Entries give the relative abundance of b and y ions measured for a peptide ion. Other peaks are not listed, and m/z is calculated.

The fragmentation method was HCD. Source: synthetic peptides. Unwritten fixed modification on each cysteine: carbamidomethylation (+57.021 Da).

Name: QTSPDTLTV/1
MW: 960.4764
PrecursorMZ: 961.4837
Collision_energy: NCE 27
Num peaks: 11
219.134 3 y2
230.114 11 b2
317.146 6 b3
433.266 3 y4
529.225 9 b5
630.273 14 b6
645.345 100 y6
732.377 38 y7
743.357 46 b7
833.425 4 y8
844.405 17 b8

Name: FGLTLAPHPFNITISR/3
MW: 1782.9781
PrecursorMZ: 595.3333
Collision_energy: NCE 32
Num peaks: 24
175.119 9 y1
205.097 68 b2
262.151 4 y2
318.181 15 b3
375.235 3 y3
419.229 14 b4
474.269 18 y8²⁺
476.283 11 y4
532.313 1 b5
542.799 40 y9²⁺
589.367 5 y5
591.325 61 y10²⁺
626.844 26 y11²⁺
683.385 23 y12²⁺
703.410 10 y6
733.909 42 y13²⁺
790.451 10 y14²⁺
818.962 16 y15²⁺
837.462 1 b8
850.478 8 y7
947.531 100 y8
1084.590 9 y9
1181.643 27 y10
1252.680 4 y11

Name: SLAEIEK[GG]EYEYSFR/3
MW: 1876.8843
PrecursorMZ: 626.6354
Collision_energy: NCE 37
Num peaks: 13
175.119 23 y1
201.123 70 b2
272.160 17 b3
322.187 10 y2
401.203 9 b4
409.219 41 y3
572.283 78 y4
618.288 14 y8²⁺
701.325 55 y5
864.389 91 y6
993.431 100 y7
1235.569 34 y8
1364.612 30 y9

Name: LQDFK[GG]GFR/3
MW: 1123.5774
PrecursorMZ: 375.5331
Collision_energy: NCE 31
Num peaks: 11
175.119 16 y1
242.150 10 b2
311.177 1 y4²⁺
322.187 9 y2
357.177 10 b3
379.209 100 y3
384.711 2 y5²⁺
504.245 2 b4
621.347 11 y4
768.415 4 y5
883.442 2 y6

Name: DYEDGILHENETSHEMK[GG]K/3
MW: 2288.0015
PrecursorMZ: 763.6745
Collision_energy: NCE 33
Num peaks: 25
147.113 21 y1
279.098 73 b2
389.251 51 y2
393.700 17 y5²⁺
408.140 23 b3
437.216 7 y6²⁺
520.291 38 y3
580.189 18 b5
649.334 36 y4
673.804 11 y10²⁺
693.273 5 b6
742.333 100 y11²⁺
786.393 30 y5
798.875 71 y12²⁺
855.417 9 y13²⁺
873.425 27 y6
883.928 50 y14²⁺
941.442 56 y15²⁺
974.472 22 y7
1005.963 54 y16²⁺
1072.458 6 b9
1103.515 13 y8
1217.558 37 y9
1346.600 40 y10
1483.659 22 y11

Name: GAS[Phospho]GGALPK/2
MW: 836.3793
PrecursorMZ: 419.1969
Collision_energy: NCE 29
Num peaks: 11
129.066 19 b2
147.113 23 y1
244.166 100 y2
296.064 3 b3
353.086 6 b4
355.168 3 y7²⁺
357.250 11 y3
428.287 11 y4
485.308 19 y5
542.330 29 y6
709.328 14 y7

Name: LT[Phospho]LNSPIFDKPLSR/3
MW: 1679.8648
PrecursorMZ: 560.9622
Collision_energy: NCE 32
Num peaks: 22
175.119 9 y1
236.648 4 y4²⁺
262.151 4 y2
295.105 8 b2
300.695 8 y5²⁺
358.208 8 y6²⁺
375.235 3 y3
408.189 12 b3
431.743 16 y7²⁺
472.288 89 y4
488.285 6 y8²⁺
536.811 100 y9²⁺
580.327 75 y10²⁺
600.383 45 y5
637.349 79 y11²⁺
693.891 47 y12²⁺
715.410 37 y6
862.478 54 y7
975.562 13 y8
1072.615 65 y9
1159.647 18 y10
1273.690 4 y11

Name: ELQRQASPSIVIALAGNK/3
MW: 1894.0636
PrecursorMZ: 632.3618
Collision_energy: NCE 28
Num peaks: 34
147.113 2 y1
243.134 4 b2
261.156 4 y2
318.177 19 y3
328.180 1 b5²⁺
343.713 6 y7²⁺
363.698 5 b6²⁺
389.214 26 y4
393.248 2 y8²⁺
407.214 7 b7²⁺
455.741 2 b8²⁺
499.257 15 b9²⁺
502.298 35 y5
527.294 2 b4
541.832 34 y11²⁺
555.799 22 b10²⁺
573.336 80 y6
585.348 2 y12²⁺
605.333 32 b11²⁺
655.352 2 b5
661.875 10 b12²⁺
686.420 100 y7
697.394 8 b13²⁺
726.389 16 b6
762.946 4 y15²⁺
785.488 65 y8
813.421 63 b7
826.976 10 y16²⁺
898.572 17 y9
985.604 13 y10
997.506 24 b9
1082.657 24 y11
1110.590 25 b10
1209.659 15 b11

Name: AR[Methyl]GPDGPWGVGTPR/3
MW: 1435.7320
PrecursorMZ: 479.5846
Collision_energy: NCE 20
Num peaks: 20
265.158 9 y5²⁺
272.172 5 y2
293.669 4 y6²⁺
333.172 26 b7²⁺
373.219 8 y3
426.212 36 b8²⁺
430.241 100 y4
435.235 12 y8²⁺
454.722 52 b9²⁺
463.746 1 y9²⁺
504.257 22 b10²⁺
511.262 7 b5
529.309 28 y5
532.767 3 b11²⁺
568.284 27 b6
586.331 86 y6
665.337 1 b7
772.410 17 y7
851.416 12 b8
908.437 26 b9

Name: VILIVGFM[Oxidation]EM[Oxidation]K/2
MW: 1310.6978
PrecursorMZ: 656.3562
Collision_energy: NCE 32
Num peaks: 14
147.113 3 y1
213.160 100 b2
294.148 7 y2
326.244 80 b3
423.191 5 y3
437.196 7 y7²⁺
439.328 16 b4
538.396 2 b5
570.226 6 y4
717.295 8 y5
774.316 52 y6
873.384 56 y7
986.469 22 y8
1099.553 22 y9

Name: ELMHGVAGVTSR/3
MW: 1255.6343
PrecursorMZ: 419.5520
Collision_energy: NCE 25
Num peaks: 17
175.119 6 y1
182.103 6 y3²⁺
231.637 5 y4²⁺
262.151 14 y2
295.666 3 y6²⁺
363.199 100 y3
442.241 6 y9²⁺
462.267 14 y4
507.761 7 y10²⁺
519.289 52 y5
564.303 2 y11²⁺
568.255 3 b5
590.326 22 y6
667.323 5 b6
738.360 2 b7
746.416 5 y8
795.382 8 b8

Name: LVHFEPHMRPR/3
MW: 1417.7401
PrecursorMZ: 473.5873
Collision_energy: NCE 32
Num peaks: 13
175.119 5 y1
213.160 3 b2
272.172 6 y2
348.690 5 y5²⁺
350.219 11 b3
397.216 59 y6²⁺
461.737 18 y7²⁺
535.272 100 y8²⁺
559.313 3 y4
603.801 67 y9²⁺
653.335 6 y10²⁺
793.425 8 y6
922.468 2 y7

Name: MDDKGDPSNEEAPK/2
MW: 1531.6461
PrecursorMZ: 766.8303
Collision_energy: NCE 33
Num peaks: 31
147.113 12 y1
244.166 97 y2
247.075 9 b2
315.203 26 y3
362.102 15 b3
380.153 2 b7²⁺
444.245 12 y4
480.690 1 b9²⁺
490.197 8 b4
545.211 5 b10²⁺
547.218 10 b5
573.288 4 y5
586.283 22 y11²⁺
609.733 2 b11²⁺
643.797 40 y12²⁺
645.251 3 b12²⁺
662.245 60 b6
687.331 4 y6
701.310 14 y13²⁺
759.298 1 b7
774.363 5 y7
846.330 2 b8
871.416 100 y8
960.373 3 b9
986.443 12 y9
1043.464 48 y10
1171.559 3 y11
1218.458 5 b11
1286.586 2 y12
1289.495 16 b12
1401.613 2 y13

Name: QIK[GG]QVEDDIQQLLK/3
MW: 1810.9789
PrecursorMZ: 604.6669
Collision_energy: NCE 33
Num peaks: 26
147.113 35 y1
242.150 20 b2
260.197 26 y2
306.677 2 b4²⁺
315.203 2 y5²⁺
371.745 4 y6²⁺
373.281 22 y3
420.732 1 b6²⁺
484.288 24 b3
501.340 35 y4
535.759 3 b8²⁺
551.293 2 y9²⁺
629.398 79 y5
656.331 3 b10²⁺
711.415 7 b5
742.482 39 y6
785.925 13 y12²⁺
840.457 7 b6
857.509 41 y7
972.536 100 y8
1070.511 7 b8
1101.579 43 y9
1183.595 3 b9
1200.647 11 y10
1311.654 2 b10
1328.706 2 y11